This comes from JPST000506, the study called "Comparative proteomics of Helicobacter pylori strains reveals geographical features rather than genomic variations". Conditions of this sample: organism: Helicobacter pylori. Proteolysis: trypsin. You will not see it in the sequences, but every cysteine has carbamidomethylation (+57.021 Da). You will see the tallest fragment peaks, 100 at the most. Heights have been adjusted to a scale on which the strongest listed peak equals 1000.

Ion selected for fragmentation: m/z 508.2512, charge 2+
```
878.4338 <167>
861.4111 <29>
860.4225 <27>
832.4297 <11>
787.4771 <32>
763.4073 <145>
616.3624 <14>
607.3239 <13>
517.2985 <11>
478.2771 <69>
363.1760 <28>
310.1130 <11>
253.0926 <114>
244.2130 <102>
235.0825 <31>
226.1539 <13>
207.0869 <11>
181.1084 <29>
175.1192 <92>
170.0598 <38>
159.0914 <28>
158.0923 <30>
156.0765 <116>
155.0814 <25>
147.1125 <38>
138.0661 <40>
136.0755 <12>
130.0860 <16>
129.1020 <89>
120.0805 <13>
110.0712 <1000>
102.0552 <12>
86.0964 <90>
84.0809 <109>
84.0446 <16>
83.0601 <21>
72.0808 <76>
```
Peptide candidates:
1) HN[Deamidated]GVEFGVR [0.99]
Modified residues: deamidation on N2; Calculated mass: 1014.4883 Da; Error: -0.4 ppm; Cleavages seen: 6 of 8; Neutral mass: 1014.488 Da; Order taken from the database: F6-V8
Fragment matches:
mz,ion
72.0808,immonium V
84.0446,immonium E-H2O
102.0552,immonium E
110.0712,immonium H
120.0805,immonium F
158.0923,y(1)-NH3
175.1192,y(1)
235.0825,b(2)-H2O
253.0926,b(2)
310.1130,b(3)
478.2771,y(4)
607.3239,y(5)
763.4073,y(7)
860.4225,y(8)-H2O
861.4111,y(8)-NH3
878.4338,y(8)